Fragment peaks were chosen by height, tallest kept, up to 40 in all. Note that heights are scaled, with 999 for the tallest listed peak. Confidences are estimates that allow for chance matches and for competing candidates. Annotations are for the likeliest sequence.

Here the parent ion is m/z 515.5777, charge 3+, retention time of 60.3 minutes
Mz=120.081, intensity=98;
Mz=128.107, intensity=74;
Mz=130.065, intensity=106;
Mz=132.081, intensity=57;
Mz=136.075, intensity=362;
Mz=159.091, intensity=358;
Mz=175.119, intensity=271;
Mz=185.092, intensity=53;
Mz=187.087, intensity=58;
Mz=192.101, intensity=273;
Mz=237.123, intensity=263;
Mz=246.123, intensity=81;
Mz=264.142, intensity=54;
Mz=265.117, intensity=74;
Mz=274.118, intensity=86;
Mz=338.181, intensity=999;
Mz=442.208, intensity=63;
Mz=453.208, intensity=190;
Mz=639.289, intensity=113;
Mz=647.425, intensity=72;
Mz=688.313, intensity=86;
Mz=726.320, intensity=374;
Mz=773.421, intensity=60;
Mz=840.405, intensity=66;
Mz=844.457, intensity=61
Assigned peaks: 175.119 y1 | 338.181 y2 | 453.208 y3 | 639.289 y4 | 726.320 y5 | 265.117 b2 | 688.313 b6-H2O | 237.123 a2 | 185.092 PS internal | 246.123 SW-CO internal | 274.118 SW internal | 442.208 PSWA internal | 136.075 Imm-Y | 159.091 Imm-W
Proposed sequence: YTPSWALSWDYR
Probability: 99%
Mods: none | Chemical formula: C74H97N17O20 | Theoretical neutral mass: 1543.7096 Da | Error: +1.1 ppm | Share of listed intensity explained: 78% | Protein match: CCR4-Not complex 3'-5'-exoribonuclease subunit Ccr4 (CCR4, P31384) | Protein positions: 525-536 | Organism: Saccharomyces cerevisiae

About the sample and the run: Organism: Saccharomyces cerevisiae. The digesting enzyme was trypsin. Instrument: Q Exactive, HCD.